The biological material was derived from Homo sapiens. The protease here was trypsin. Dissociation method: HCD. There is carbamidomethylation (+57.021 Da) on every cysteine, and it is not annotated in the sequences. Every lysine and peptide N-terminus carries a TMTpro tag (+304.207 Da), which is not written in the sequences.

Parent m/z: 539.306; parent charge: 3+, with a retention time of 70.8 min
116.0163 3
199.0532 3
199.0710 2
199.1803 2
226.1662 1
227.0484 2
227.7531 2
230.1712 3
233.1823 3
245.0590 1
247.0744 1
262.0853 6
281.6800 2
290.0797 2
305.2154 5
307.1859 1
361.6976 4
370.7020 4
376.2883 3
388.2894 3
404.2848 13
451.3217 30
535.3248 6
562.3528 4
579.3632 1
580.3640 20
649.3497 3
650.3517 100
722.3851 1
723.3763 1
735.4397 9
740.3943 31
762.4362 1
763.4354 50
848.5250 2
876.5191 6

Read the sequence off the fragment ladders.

The precursor, m/z 539.306 with charge state 3+, has neutral mass 1614.896 Da.

y-ion ladder, read starting at the C-terminus, from H2O plus a proton (19.018):
y1 451.3217: +432.3039 = K(+304.21)
y2 580.3640: +129.0423 = E
y3 740.3943: +160.0303 = C(+57.02)
From: last y ion; to: whole peptide (MH+); difference: 875.51 = a gap that this step does not resolve

Start at 1.007 (a proton) and follow the b series from the N-terminus:
b1 404.2848: +403.2775 = V with the terminal +304.21
b2 535.3248: +131.0400 = M
b3 650.3517: +115.0269 = D
b4 763.4354: +113.0837 = L/I
b5 876.5191: +113.0837 = L/I
Beyond the last b ion, up to the whole peptide (MH+, less water): 721.37 = a gap that this step does not resolve

We match the spectrum to VMDLICEK, calculated mass 1614.897 Da. The masses do not tell L from I, so that choice is not read from the ladders.

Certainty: firm, 99%
Assignments: {"b3": 650.35, "b4": 763.44, "y3": 740.39, "y1": 451.32, "y2": 580.36, "b1": 404.28, "a4": 735.44, "b5": 876.52, "internal CE-CO": 262.09, "b2": 535.32, "tag ion": 305.22, "y2-H2O": 562.35, "y3 2+": 370.70, "y3-H2O 2+": 361.70, "a1": 376.29, "internal CE": 290.08, "y2-H2O 2+": 281.68, "a5": 848.53, "y3-H2O": 722.39, "internal MD": 247.07, "y1 2+": 226.17}